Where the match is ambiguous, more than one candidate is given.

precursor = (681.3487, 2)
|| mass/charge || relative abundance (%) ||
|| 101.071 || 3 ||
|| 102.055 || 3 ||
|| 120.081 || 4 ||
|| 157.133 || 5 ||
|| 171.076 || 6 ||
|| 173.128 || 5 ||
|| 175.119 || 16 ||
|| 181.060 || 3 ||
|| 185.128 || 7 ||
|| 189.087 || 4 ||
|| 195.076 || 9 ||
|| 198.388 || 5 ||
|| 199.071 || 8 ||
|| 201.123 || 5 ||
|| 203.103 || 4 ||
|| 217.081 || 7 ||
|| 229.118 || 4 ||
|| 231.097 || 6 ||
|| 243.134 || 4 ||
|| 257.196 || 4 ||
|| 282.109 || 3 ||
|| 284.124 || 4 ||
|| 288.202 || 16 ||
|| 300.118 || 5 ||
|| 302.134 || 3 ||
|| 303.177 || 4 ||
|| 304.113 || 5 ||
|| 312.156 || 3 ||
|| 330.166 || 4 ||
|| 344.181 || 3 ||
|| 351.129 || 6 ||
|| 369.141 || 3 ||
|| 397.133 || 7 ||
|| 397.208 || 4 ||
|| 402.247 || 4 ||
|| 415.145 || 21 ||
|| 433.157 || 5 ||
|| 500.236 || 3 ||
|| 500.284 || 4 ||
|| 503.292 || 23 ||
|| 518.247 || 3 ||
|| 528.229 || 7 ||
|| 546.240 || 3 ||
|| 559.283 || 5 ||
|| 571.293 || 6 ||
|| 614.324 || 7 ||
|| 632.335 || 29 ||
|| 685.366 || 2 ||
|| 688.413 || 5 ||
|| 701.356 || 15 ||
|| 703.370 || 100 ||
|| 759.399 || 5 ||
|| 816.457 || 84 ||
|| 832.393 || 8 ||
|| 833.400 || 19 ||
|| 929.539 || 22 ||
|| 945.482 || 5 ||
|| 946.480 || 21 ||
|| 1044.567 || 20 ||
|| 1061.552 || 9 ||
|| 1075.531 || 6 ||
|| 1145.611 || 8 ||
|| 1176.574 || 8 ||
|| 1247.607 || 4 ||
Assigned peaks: 175.119 y1+; 303.177 y2+; 402.247 y3+; 503.292 y4+; 632.335 y5+; 703.370 y6+; 816.457 y7+; 929.539 y8+; 1044.567 y9+; 1145.611 y10+; 217.081 b2+; 433.157 b4+; 546.240 b5+; 614.324 y5-H2O+; 685.366 y6-H2O+; 199.071 b2-H2O+; 300.118 b3-H2O+; 415.145 b4-H2O+; 528.229 b5-H2O+; 102.055 a1+; 189.087 a2+; 518.247 a5+; 157.133 int. LA-CO; 173.128 int. TV-CO; 185.128 int. LA; 201.123 int. TV; 203.103 int. ET-CO; 229.118 int. DL; 231.097 int. ET; 284.124 int. AET-H2O; 302.134 int. AET; 304.113 int. STD; 312.156 int. TDL-H2O; 330.166 int. TDL; 101.071 Q immonium
Candidate: ESTDLLAETVQR
ID confidence: 0.99
Calculated monoisotopic mass: 1360.6834 Da; Explained intensity: 69%; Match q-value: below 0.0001; Neutral mass: 1360.683 Da; Order not shown by the fragments: E1-S2

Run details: The sample is from Schistosoma mansoni. Recorded for this sample: material: esophageal fragment of adult worm; time: adult, 45 days after mouse infection. Proteolysis was carried out with trypsin. Spectra were acquired on Q Exactive HF.